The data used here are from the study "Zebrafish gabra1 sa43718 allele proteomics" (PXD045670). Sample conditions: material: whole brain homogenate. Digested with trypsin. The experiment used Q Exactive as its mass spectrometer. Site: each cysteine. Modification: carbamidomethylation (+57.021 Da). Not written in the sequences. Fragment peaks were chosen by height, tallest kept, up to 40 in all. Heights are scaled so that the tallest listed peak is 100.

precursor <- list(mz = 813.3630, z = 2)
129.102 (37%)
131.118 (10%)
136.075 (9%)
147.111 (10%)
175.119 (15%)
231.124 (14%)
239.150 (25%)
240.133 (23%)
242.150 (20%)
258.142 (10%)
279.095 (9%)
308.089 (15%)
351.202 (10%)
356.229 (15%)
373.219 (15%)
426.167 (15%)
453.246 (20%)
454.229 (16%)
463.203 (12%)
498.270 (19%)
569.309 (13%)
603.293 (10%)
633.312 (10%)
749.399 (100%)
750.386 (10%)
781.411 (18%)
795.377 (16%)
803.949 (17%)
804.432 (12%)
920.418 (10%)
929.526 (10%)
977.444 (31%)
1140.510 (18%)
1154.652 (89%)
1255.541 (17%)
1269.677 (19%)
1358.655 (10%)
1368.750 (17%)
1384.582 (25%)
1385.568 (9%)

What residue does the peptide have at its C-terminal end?
R (arginine).

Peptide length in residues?
It contains 14 residues.

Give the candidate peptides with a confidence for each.
#1 IQEDYGGTEGLCQR | 99%

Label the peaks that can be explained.
977.444 y9, 1384.582 y12, 242.150 b2, 1140.510 y10, 1255.541 y11, 175.119 y1, 463.203 y3, 920.418 y8, 633.312 y5, 136.075 immonium Y

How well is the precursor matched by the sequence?
Theory gives m/z 813.3648; the error is then -2.3 ppm.

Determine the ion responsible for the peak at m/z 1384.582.
m/z 1384.582 = y12; the last 12 residues (EDYGGTEGLCQR), charge 1+.

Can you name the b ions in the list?
b2.